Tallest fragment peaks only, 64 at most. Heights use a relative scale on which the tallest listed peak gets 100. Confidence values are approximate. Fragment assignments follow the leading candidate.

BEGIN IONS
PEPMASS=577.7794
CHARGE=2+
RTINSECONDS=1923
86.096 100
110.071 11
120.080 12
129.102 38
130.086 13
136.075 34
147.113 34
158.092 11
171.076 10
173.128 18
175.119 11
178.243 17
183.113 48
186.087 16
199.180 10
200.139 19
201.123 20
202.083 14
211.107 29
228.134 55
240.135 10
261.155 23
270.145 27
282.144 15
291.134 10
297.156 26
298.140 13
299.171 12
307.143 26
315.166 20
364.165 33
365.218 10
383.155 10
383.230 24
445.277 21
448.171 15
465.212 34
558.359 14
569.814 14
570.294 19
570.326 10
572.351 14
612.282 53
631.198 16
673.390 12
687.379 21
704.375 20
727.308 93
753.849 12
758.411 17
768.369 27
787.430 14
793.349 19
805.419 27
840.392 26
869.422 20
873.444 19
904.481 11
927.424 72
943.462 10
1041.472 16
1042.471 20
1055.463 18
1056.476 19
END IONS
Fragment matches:
- 86.096: imm(L/I)
- 120.080: imm(F)
- 129.102: y1-H2O+
- 130.086: y1-NH3+
- 147.113: y1+
- 173.128: int(SL-CO)
- 183.113: int(SL-H2O)
- 200.139: a2+
- 201.123: int(SL)
- 202.083: int(NS)
- 211.107: b2-NH3+
- 228.134: b2+
- 297.156: b3-H2O+
- 298.140: b3-NH3+
- 307.143: y2+
- 315.166: b3+
- 364.165: y3+
- 465.212: y4+
- 612.282: y5+
- 727.308: y6+
- 840.392: y7+
- 927.424: y8+
- 1041.472: y9+
- 1042.471: y9+ isotope
Top candidate: LNSLDFTGC(cam)K 0.50; alternatively LNSIDFTGC(cam)K 0.50
Neutral mass: 1153.544 Da

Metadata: The sample material stems from Prevotella intermedia ATCC 25611 = DSM 20706. Experimental condition: strain: ATCC 25611; medium: brain-heart infusion and tryptic soy broth with hemin, vitamin K and cysteine; time: 24 h growth. Enzymatic digestion was performed using trypsin. Mass spectrometer: Orbitrap Fusion Lumos.